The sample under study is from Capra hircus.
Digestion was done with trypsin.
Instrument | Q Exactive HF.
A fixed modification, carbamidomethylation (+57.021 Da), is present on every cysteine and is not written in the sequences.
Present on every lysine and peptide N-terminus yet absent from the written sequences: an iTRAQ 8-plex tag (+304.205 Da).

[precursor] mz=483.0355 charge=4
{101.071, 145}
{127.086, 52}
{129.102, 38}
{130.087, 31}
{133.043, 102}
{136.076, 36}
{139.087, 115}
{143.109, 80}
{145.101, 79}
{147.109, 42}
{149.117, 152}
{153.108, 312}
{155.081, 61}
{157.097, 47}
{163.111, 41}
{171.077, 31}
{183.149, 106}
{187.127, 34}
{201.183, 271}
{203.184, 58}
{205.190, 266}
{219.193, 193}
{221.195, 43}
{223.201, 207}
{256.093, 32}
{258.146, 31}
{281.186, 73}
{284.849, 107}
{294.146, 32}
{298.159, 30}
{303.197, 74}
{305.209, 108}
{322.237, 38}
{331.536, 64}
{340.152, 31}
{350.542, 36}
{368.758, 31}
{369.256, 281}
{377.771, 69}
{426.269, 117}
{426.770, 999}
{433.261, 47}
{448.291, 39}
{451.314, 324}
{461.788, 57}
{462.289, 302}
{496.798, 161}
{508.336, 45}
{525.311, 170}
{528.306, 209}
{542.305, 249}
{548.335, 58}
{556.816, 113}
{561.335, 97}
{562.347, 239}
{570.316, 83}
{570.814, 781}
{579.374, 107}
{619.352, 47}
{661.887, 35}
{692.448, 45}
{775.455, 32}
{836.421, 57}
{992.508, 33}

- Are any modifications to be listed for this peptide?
  Negative.

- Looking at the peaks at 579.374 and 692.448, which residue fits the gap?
  Spacing 113.074 -> leucine or isoleucine (L/I), residue mass 113.084.

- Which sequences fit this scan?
  KDACGPLQK (prob. 99%)

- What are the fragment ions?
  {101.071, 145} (imm(Q))
{127.086, 52} (internal GP-CO)
{129.102, 38} (none)
{130.087, 31} (none)
{133.043, 102} (imm(C(cam)))
{136.076, 36} (none)
{139.087, 115} (none)
{143.109, 80} (none)
{145.101, 79} (none)
{147.109, 42} (none)
{149.117, 152} (none)
{153.108, 312} (none)
{155.081, 61} (internal GP)
{157.097, 47} (none)
{163.111, 41} (none)
{171.077, 31} (none)
{183.149, 106} (none)
{187.127, 34} (none)
{201.183, 271} (none)
{203.184, 58} (none)
{205.190, 266} (none)
{219.193, 193} (none)
{221.195, 43} (none)
{223.201, 207} (none)
{256.093, 32} (none)
{258.146, 31} (none)
{281.186, 73} (none)
{284.849, 107} (none)
{294.146, 32} (none)
{298.159, 30} (none)
{303.197, 74} (none)
{305.209, 108} (intact tag)
{322.237, 38} (none)
{331.536, 64} (none)
{340.152, 31} (none)
{350.542, 36} (none)
{368.758, 31} (none)
{369.256, 281} (b1 2+)
{377.771, 69} (none)
{426.269, 117} (none)
{426.770, 999} (b2 2+)
{433.261, 47} (none)
{448.291, 39} (none)
{451.314, 324} (y1)
{461.788, 57} (none)
{462.289, 302} (b3 2+)
{496.798, 161} (none)
{508.336, 45} (none)
{525.311, 170} (none)
{528.306, 209} (none)
{542.305, 249} (b4 2+)
{548.335, 58} (none)
{556.816, 113} (none)
{561.335, 97} (none)
{562.347, 239} (y2-NH3)
{570.316, 83} (none)
{570.814, 781} (b5 2+)
{579.374, 107} (y2)
{619.352, 47} (b6 2+)
{661.887, 35} (none)
{692.448, 45} (y3)
{775.455, 32} (none)
{836.421, 57} (none)
{992.508, 33} (none)